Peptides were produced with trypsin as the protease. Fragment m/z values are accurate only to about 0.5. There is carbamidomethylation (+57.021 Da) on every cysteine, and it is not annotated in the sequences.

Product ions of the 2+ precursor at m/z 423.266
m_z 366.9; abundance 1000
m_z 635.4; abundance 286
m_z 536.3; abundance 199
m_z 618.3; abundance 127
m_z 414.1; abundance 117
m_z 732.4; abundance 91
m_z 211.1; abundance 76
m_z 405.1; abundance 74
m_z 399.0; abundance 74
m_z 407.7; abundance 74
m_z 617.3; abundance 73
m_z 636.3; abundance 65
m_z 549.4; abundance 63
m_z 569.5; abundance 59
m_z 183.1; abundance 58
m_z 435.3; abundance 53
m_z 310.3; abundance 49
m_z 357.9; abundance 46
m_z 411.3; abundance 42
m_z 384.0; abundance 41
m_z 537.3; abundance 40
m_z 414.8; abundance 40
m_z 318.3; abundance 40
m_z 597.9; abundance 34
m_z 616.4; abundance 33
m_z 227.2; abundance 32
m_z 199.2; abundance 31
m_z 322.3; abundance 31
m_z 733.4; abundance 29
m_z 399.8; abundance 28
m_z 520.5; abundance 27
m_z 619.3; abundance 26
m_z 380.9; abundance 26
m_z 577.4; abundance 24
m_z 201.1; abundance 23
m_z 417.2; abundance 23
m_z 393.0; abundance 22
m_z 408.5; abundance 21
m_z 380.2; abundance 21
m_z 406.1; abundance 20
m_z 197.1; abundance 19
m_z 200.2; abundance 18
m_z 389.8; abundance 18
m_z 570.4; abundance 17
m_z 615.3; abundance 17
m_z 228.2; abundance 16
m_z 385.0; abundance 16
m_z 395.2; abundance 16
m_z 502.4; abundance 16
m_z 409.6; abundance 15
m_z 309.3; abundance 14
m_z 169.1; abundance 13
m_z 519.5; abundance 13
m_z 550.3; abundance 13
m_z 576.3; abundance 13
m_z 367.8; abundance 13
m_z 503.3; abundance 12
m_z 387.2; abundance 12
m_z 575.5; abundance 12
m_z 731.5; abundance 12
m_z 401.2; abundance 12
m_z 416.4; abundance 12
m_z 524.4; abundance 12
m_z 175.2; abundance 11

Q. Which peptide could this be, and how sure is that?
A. LPVTLFR, almost certain

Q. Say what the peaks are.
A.
a(2): 183.1
b(2): 211.1
b(3): 310.3
y(2): 322.3
y(6)++: 366.9
b(4): 411.3
parent-H2O++: 414.1
y(3): 435.3
y(4): 536.3
y(4) isotope: 537.3
y(5)-H2O: 617.3
y(5)-NH3: 618.3
y(5)-NH3 isotope: 619.3
y(5): 635.4
y(5) isotope: 636.3
y(6): 732.4
y(6) isotope: 733.4